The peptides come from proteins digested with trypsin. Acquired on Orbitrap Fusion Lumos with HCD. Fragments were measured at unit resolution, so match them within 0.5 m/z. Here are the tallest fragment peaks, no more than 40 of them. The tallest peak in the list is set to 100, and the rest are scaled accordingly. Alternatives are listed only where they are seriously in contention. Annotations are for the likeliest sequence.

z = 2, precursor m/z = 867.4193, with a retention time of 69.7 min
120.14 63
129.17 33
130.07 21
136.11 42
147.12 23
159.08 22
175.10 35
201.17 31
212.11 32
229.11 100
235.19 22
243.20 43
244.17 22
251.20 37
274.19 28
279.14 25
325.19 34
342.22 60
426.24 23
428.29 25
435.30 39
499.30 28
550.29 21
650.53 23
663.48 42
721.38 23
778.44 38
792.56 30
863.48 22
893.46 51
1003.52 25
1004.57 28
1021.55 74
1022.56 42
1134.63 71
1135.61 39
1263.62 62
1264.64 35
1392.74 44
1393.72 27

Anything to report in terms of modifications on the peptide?
No, none to report.

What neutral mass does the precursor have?
The expression (m/z − 1.00728) × 2 evaluates to 1732.824 Da.

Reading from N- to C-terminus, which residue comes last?
Arginine, R.

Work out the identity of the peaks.
175.10 [y1+] | 435.30 [y3+] | 550.29 [y4+] | 663.48 [y5+] | 778.44 [y6+] | 893.46 [y7+] | 1021.55 [y8+] | 1134.63 [y9+] | 1263.62 [y10+] | 1392.74 [y11+] | 229.11 [b2+] | 342.22 [b3+] | 1003.52 [y8-H2O+] | 1004.57 [y8-NH3+] | 212.11 [b2-NH3+] | 325.19 [b3-NH3+] | 201.17 [a2+] | 120.14 [imm(F)] | 1022.56 [y8+ 13C] | 1135.61 [y9+ 13C] | 1264.64 [y10+ 13C] | 1393.72 [y11+ 13C]

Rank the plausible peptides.
NNLEELQDDLDFLR [0.99]

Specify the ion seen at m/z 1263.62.
You are looking at y10+ at m/z 1263.62, which corresponds to the last 10 residues (ELQDDLDFLR), charge 1+.

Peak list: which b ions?
b2 and b3.